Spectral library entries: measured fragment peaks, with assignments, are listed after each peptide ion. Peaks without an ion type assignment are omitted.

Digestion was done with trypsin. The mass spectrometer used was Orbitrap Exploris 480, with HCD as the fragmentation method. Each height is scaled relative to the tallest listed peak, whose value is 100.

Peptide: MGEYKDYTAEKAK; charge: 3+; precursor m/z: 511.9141
102.055 51 imm. E
104.053 100 imm. M
129.103 86 y1-H2O
130.087 19 y1-NH3
136.076 23 imm. Y
147.113 27 y1
189.069 17 b2
508.238 32 internal KDYT
546.326 19 y5
608.815 20 y10++
647.375 15 y6
701.847 99 y12++
925.464 22 y8
Posterior probability: 95%

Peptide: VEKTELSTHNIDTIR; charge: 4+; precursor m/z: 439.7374
102.055 39 imm. E
110.071 78 imm. H
175.119 30 y1
201.123 28 a2
231.097 19 internal TE
389.251 49 y3
434.736 54 y7++
485.259 20 y8++
504.276 89 y4
509.943 33 y13+++
528.776 86 y9++
552.957 28 y14+++
553.288 37 y14+++ isotope
559.309 14 a5
570.288 15 b10++
585.318 55 y10++
587.305 15 b5
617.364 41 y5
640.836 13 y11-H2O++
649.837 22 y11++
691.358 18 y12-H2O++
691.854 18 y12-NH3++
700.363 100 y12++
731.405 70 y6
868.464 21 y7
Posterior probability: 99%